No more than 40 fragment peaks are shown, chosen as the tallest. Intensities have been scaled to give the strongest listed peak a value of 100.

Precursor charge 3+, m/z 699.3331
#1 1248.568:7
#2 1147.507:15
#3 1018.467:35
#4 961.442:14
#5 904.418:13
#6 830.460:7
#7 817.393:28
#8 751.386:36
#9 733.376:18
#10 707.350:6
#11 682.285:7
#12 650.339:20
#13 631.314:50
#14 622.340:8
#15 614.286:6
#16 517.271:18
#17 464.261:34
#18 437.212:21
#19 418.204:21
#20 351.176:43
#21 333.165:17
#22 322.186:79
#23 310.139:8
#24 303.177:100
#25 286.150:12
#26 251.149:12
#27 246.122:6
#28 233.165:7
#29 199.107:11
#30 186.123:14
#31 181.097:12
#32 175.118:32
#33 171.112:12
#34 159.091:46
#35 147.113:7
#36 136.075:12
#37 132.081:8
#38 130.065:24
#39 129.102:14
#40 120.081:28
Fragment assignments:
175.118 → y1
303.177 → y2
418.204 → y3
517.271 → y4
631.314 → y5
817.393 → y6
904.418 → y7
961.442 → y8
1018.467 → y9
1147.507 → y10
351.176 → b3
464.261 → b4
650.339 → b5
751.386 → b6
286.150 → y2-NH3
614.286 → y5-NH3
333.165 → b3-H2O
733.376 → b6-H2O
186.123 → a2
622.340 → a5
171.112 → internal TP-CO
181.097 → internal TP-H2O
199.107 → internal TP
251.149 → internal HL
159.091 → immonium W
Leading candidate: NVHLWTPTEGGSWNVDQR
Chance of being right: 99%
Modifications: none
Elemental formula: C92H134N28O29
Theoretical neutral mass: 2094.9872 Da
Precursor error: -4.6 ppm
Cleavages seen: 14 of 17
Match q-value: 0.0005
From protein: Glutamate-rich WD repeat-containing protein 1 (Grwd1, Q810D6)
Protein positions: 238-255
Protein's organism: Mus musculus

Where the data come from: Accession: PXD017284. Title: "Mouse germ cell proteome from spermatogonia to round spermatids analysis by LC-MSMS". Sample from Mus musculus. Sample details: material: male germ cells; fraction: fraction 3. The proteins underwent trypsin digestion. These are HCD spectra acquired on Q Exactive HF.